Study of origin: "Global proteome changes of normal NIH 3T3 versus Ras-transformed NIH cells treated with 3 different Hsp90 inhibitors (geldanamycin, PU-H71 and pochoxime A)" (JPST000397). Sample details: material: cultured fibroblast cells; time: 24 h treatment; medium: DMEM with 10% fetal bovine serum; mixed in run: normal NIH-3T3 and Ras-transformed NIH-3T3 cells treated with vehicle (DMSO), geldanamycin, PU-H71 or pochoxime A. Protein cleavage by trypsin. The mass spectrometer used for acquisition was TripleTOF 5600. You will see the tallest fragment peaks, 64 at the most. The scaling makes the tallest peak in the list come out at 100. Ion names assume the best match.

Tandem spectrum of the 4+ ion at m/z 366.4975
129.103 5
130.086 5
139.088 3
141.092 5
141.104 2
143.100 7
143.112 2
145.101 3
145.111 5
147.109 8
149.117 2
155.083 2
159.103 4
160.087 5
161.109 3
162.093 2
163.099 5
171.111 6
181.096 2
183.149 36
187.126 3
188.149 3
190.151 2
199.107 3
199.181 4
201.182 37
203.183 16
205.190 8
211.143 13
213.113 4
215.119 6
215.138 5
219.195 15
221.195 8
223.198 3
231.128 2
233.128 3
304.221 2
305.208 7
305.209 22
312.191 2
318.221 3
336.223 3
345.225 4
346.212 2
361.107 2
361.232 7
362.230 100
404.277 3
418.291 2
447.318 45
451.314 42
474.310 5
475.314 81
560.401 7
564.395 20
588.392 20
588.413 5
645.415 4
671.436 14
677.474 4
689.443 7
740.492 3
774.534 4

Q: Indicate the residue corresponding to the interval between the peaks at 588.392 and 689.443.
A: That is a gap of 101.051, so it matches threonine (T) (residue mass 101.048).

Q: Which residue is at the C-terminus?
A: Residue: lysine (K).

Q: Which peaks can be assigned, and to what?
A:
- 451.314: y1
- 564.395: y2
- 677.474: y3
- 774.534: y4
- 362.230: b1
- 475.314: b2
- 588.392: b3
- 689.443: b4
- 671.436: b4-H2O
- 447.318: a2
- 560.401: a3
- 171.111: internal TP-CO
- 181.096: internal TP-H2O
- 183.149: internal PI-CO
- 199.107: internal TP
- 211.143: internal PI
- 215.138: internal IT
- 312.191: internal ITP
- 305.209: whole tag

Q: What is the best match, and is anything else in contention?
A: (+304.21)-GLITPIIK(+304.21)
Assignment confidence: 99%

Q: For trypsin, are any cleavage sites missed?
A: No site was missed.

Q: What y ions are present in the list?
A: y1, y2, y3 and y4.

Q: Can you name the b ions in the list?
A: b1, b2, b3 and b4.

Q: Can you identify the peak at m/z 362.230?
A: m/z 362.230 represents b1, namely the first residue (G), charge 1+.